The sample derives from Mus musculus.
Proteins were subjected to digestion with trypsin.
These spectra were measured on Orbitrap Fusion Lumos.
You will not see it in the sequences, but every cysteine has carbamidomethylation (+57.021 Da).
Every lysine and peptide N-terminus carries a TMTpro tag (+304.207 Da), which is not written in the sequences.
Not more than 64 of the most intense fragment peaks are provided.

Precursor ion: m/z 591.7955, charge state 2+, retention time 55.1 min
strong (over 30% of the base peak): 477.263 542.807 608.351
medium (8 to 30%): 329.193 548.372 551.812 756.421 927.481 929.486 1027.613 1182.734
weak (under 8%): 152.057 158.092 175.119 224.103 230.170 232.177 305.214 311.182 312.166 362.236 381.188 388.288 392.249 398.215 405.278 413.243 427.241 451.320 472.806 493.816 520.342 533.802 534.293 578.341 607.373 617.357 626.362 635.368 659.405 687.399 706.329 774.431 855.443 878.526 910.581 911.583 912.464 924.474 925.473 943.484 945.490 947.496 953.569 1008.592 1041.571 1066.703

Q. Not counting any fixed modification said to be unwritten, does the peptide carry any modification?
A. Yes, list phosphorylation on S5.

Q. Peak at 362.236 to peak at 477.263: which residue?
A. The step is 115.027; aspartate (D) has residue mass 115.027 and matches it.

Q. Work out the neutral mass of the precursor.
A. Result 1181.576 Da; calc: (m/z − 1.00728) × 2.

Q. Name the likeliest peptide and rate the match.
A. GDPLS(+79.97)PGR, secure

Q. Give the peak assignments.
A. 608.351 y6-H3PO4 | 542.807 precursor-H3PO4^2+ | 477.263 b2 | 329.193 y3 | 756.421 b5-H3PO4 | 175.119 y1 | 305.214 intact tag | 398.215 y4-H3PO4 | 312.166 y3-NH3 | 687.399 b4 | 659.405 a4 | 362.236 b1 | 706.329 y6 | 158.092 y1-NH3 | 311.182 y3-H2O

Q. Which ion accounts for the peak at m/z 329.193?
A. At m/z 329.193: y3, corresponding to the last 3 residues (PGR), charge 1+.

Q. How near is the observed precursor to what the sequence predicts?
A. Theoretical m/z = 591.7956, thus error = -0.2 ppm.

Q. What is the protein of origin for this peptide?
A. Mediator of DNA damage checkpoint protein 1 (Mdc1, Q5PSV9), residues 925 to 932.